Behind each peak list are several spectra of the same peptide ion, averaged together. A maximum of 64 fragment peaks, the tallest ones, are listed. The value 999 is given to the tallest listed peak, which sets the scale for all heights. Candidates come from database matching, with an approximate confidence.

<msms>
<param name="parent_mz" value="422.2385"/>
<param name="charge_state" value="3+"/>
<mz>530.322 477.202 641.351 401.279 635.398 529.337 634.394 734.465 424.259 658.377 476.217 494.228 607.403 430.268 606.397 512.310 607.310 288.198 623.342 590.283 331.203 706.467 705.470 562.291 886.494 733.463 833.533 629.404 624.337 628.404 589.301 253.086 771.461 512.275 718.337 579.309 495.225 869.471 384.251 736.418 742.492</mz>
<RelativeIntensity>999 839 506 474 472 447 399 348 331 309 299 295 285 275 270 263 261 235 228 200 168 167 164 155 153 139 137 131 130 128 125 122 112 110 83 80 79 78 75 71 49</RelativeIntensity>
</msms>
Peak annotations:
253.086: internal HD
288.198: y2
384.251: y3-17
401.279: y3
476.217: b4-18
477.202: b4-17
494.228: b4
495.225: b4+i
512.275: y8^2
512.310: y4-18
530.322: y4
579.309: a5
589.301: b5-18
590.283: b5-17
607.310: b5
641.351: y5-17
658.377: y5
718.337: b6-17
771.461: y6
886.494: y7
Rank 1: QIHDLQELLR
Confidence: firm, 99%
Modified residues: none
Formula: C55H93N17O17

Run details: Taxonomy: Zea mays. Fragmentation was done with CID.